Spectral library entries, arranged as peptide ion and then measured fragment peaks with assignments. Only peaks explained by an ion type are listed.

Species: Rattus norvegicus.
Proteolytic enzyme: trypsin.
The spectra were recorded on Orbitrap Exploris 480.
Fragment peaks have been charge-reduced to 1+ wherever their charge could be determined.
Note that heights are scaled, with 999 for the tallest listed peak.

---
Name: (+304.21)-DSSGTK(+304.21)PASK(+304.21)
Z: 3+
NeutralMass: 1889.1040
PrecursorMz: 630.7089
m_z: [305.213,420.239,451.318,507.274,538.350,583.837,594.303,609.385,706.439,752.371,1156.678,1166.656,1184.675,1470.870,1890.104]
ab: [131,148,84,39,114,32,27,38,700,29,138,31,226,110,999]
annotation: ["intact tag","b(1)","y(1)","b(2)","y(2)","b(6)-H2O 2+","b(3)","y(3)","y(4)","b(5)","a(6)","b(6)-H2O","b(6)","y(9)","precursor"]
Conf.: 99%

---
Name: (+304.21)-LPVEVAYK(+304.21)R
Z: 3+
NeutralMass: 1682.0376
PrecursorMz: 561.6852
m_z: [136.075,175.118,305.213,390.302,418.297,421.264,425.238,496.274,614.418,753.452,824.488,841.520,913.561,1069.626,1076.631,1168.697,1265.749,1683.038]
ab: [39,188,151,165,518,19,30,25,31,49,35,84,21,51,20,22,999,822]
annotation: ["imm(Y)","y(1)","intact tag","a(1)","b(1)","y(4) 2+","internal PVEV","internal PVEVA","b(3)","y(3)-NH3","y(4)-NH3","y(4)","b(6)","y(6)","b(7)","y(7)","y(8)","precursor"]
Conf.: 99%

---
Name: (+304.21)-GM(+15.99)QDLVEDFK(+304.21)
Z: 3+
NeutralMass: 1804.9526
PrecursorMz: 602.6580
m_z: [120.080,305.214,362.235,451.319,509.270,598.387,688.357,713.414,752.355,842.457,865.440]
ab: [521,250,103,999,168,269,174,118,768,156,63]
annotation: ["imm(F)","intact tag","b(1)","y(1)","b(2)","y(2)","b(4)-CH4SO","y(3)","b(4)","y(4)","b(5)"]
Conf.: 99%